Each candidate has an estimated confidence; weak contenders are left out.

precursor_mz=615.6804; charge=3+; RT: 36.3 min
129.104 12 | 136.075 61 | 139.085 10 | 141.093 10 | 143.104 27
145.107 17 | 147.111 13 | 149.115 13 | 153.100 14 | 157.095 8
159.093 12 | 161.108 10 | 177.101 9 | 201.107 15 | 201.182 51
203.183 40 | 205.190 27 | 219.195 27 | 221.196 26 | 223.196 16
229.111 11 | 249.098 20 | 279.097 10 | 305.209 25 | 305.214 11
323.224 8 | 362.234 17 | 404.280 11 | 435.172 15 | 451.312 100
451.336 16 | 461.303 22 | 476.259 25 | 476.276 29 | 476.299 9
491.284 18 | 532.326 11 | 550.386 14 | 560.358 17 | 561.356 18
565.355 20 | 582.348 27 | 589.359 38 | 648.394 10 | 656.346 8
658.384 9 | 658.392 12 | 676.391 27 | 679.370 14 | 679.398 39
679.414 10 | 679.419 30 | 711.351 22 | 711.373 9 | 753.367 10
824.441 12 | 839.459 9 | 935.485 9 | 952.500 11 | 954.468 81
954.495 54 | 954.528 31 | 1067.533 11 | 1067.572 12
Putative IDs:
1) [+304.2054]-GNLSYDLVPMK[+304.2054] (firm)
Theoretical neutral mass: 1844.0327 Da
Error: -7.2 ppm
Matched intensity: 32%
Bond coverage: 10 of 10
Taxon: Felis catus
Neutral mass: 1844.019 Da
Residues whose order the peaks leave open: none
Fragment matches: [(136.08, "Y immonium"), (305.21, "cleaved tag"), (362.23, "b1"), (451.31, "y1"), (476.28, "b2"), (561.36, "a3"), (582.35, "y2"), (589.36, "b3"), (648.39, "a4"), (658.38, "b4-H2O"), (676.39, "b4"), (679.41, "y3"), (839.46, "b5"), (954.50, "b6"), (1067.57, "b7")]

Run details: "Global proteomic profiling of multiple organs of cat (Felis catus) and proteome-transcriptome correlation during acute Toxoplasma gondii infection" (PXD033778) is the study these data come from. organism=Felis catus. Experimental condition: time: 7 days post-infection. enzyme=trypsin. The measurements were made on TripleTOF 5600.